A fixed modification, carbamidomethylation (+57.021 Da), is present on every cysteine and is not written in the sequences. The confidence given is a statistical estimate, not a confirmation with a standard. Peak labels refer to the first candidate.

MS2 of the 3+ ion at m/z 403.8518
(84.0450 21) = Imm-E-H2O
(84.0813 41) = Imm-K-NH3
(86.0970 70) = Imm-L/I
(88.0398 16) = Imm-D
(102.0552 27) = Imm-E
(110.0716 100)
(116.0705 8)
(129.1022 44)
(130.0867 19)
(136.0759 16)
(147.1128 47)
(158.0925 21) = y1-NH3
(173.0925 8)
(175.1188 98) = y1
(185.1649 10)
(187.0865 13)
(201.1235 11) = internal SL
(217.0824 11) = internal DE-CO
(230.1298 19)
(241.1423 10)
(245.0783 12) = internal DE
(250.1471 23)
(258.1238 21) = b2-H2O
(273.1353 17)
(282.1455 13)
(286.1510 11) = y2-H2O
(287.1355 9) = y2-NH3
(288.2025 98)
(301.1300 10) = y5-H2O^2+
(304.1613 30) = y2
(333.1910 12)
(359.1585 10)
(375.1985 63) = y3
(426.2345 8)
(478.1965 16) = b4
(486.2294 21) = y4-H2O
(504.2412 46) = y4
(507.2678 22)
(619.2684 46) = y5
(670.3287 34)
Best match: M(+15.99)KDSLDEAER 0.98
Calculated mass: 1208.5343 Da
Share of listed intensity explained: 53%
Bonds covered: 6 of 9
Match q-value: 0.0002
Organism: Dreissena polymorpha
Observed mass: 1208.534 Da
Stretches of unproven order: M1-S4

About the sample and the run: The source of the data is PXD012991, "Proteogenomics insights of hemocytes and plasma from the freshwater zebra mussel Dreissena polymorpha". Organism: Dreissena polymorpha. Protease: trypsin. Data acquired on Q Exactive.